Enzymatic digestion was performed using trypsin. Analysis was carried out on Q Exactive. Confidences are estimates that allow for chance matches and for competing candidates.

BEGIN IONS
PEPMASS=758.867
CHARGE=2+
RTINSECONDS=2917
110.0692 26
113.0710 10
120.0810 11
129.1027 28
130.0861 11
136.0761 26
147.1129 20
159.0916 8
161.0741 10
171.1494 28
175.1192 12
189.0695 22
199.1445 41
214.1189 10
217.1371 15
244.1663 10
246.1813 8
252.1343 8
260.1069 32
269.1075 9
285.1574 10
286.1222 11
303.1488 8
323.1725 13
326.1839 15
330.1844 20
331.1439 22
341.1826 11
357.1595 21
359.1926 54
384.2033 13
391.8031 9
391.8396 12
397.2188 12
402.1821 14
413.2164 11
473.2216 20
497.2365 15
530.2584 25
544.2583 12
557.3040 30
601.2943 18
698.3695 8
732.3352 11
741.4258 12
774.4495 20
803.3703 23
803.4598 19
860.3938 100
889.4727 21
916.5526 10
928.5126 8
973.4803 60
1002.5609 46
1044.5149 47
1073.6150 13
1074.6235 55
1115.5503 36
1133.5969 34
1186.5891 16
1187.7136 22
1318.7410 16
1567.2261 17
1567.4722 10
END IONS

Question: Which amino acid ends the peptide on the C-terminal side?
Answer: Lysine, symbol K.

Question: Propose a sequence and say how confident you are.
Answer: GMAAAAAIGAMAGNPDK
Confidence: 99%

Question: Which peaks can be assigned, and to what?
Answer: 147.1129 [y1]; 359.1926 [y3]; 530.2584 [y5]; 601.2943 [y6]; 732.3352 [y7]; 803.3703 [y8]; 860.3938 [y9]; 973.4803 [y10]; 1115.5503 [y12]; 1186.5891 [y13]; 189.0695 [b2]; 260.1069 [b3]; 331.1439 [b4]; 402.1821 [b5]; 473.2216 [b6]; 544.2583 [b7]; 129.1027 [y1-H2O]; 130.0861 [y1-NH3]; 341.1826 [y3-H2O]; 161.0741 [a2]; 303.1488 [a4]; 214.1189 [int AAA]; 285.1574 [int AAAA]

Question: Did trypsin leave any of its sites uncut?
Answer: Missed cleavages: none.